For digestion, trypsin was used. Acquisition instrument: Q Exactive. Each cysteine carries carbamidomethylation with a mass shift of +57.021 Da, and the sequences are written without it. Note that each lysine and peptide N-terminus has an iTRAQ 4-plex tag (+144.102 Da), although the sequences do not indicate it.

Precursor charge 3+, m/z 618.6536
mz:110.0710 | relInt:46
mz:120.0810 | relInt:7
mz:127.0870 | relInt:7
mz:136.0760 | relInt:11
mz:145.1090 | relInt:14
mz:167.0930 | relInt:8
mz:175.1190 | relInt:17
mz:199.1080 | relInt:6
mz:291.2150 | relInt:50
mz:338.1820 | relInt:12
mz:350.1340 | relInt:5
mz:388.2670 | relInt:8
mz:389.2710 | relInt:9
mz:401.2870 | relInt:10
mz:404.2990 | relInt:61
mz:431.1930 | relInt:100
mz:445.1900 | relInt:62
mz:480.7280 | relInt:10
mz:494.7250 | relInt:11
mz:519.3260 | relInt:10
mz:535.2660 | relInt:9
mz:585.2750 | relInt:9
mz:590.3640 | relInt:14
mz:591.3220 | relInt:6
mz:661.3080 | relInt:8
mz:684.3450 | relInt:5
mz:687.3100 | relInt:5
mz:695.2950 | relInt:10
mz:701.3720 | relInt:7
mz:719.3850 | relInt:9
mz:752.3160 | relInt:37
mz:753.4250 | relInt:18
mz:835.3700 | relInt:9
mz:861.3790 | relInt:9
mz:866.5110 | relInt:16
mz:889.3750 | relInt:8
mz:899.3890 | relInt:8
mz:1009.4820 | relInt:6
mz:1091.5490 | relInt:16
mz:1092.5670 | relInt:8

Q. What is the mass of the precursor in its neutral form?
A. Applying (m/z − 1.00728) × 3 yields 1852.939 Da.

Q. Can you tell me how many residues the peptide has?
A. 13 residues.

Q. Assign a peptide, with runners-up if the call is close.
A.
* FNECGHVLYADIK [99%]

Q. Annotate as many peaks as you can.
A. y1 +K (291.2150), y2 +I (404.2990), y3 +D (519.3260), y4 +A (590.3640), y5 +Y (753.4250), y6 +L (866.5110), b3 +FNE (535.2660), b4 +C (695.2950), b5 +G (752.3160), b6 +H (889.3750), b6(2+) (445.1900), b7(2+) +V (494.7250), a6 (861.3790), int. YAD (350.1340), imm(H) (110.0710), imm(F) (120.0810), imm(Y) (136.0760), cleaved tag (145.1090)

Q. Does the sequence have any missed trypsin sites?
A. Count: 0.

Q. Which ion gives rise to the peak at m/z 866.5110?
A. That peak, m/z 866.5110, is y6: the last 6 residues (LYADIK), charge 1+.

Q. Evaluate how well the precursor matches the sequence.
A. The calculated m/z is 618.6535, so the error is +0.2 ppm.